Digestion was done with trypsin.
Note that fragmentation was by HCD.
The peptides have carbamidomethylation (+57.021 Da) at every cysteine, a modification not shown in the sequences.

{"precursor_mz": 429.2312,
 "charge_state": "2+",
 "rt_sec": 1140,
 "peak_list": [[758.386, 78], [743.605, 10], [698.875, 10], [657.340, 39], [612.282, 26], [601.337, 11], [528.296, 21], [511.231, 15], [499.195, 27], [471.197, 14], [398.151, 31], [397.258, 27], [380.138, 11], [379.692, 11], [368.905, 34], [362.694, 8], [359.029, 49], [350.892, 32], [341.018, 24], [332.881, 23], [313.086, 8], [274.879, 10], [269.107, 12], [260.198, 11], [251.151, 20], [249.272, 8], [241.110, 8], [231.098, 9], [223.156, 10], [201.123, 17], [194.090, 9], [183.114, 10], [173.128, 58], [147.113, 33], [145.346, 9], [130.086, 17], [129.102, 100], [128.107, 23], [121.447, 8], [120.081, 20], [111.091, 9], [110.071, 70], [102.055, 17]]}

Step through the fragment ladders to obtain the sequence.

In neutral form, the 2+ precursor at m/z 429.2312 has a mass of 856.448 Da.

Beginning at water plus a proton (19.018), read the y ions from the C-terminus:
y1 147.113: +128.095 = K
y2 260.198: +113.085 = L/I
y3 397.258: +137.060 = H
y4 528.296: +131.038 = M
y5 657.340: +129.044 = E
y6 758.386: +101.046 = T
What remains between the final y ion and the whole peptide (MH+)? 99.07 = V

matched_peptide = VTEMHLK; calculated_mass = 856.448 Da. Caveat: nothing in these steps tells L from I.

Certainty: 99%
Fragment annotation: 102.055 = E immonium | 110.071 = H immonium | 129.102 = y1-18 | 130.086 = y1-17 | 147.113 = y1 | 173.128 = a2 | 183.114 = b2-18 | 201.123 = b2 | 260.198 = y2 | 380.138 = int. EMH-18 | 397.258 = y3 | 398.151 = int. EMH | 499.195 = int. TEMH | 511.231 = int. EMHL | 528.296 = y4 | 657.340 = y5 | 758.386 = y6